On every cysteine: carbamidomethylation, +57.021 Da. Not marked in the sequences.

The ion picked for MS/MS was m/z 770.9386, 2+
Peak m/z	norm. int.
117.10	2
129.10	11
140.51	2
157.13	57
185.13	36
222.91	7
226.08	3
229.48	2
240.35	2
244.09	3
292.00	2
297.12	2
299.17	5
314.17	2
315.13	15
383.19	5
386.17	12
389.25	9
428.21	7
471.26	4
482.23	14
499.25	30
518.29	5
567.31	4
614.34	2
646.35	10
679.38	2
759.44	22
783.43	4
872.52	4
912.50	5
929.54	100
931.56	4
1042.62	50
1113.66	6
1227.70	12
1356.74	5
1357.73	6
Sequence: AIENAIGILQENKK
Confidence in the match: 0.99
Mods: none | Calculated monoisotopic mass: 1539.8621 Da | Error: +0.4 ppm | Intensity explained: 86% | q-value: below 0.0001 | Source protein: Uncharacterized protein (NVIE_015340, A0A060HKJ7) | Position in protein: 10-23 | Taxon: Nitrososphaera viennensis | Residues the ladder does not order: A1-I2, N12-K14
Peak labels:
129.10: y1-H2O
157.13: a2
185.13: b2
226.08: internal EN-H2O
244.09: internal EN
297.12: internal ENA-H2O
314.17: b3
315.13: internal ENA
389.25: y3
428.21: b4
471.26: a5
482.23: b5-NH3
499.25: b5
518.29: y4
646.35: y5
759.44: y6
872.52: y7
929.54: y8
1042.62: y9
1113.66: y10
1227.70: y11
1356.74: y12

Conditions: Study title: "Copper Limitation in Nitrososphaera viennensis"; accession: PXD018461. Sample organism: Nitrososphaera viennensis EN76. Recorded for this sample: strain: EN76; material: cells; treatment: copper limitation (TETA chelator); time: 13 days; extract: TRIzol protein extract. The digesting enzyme was trypsin. Note that the instrument was Q Exactive Plus. Fragment peaks have been charge-reduced to 1+ wherever their charge could be determined.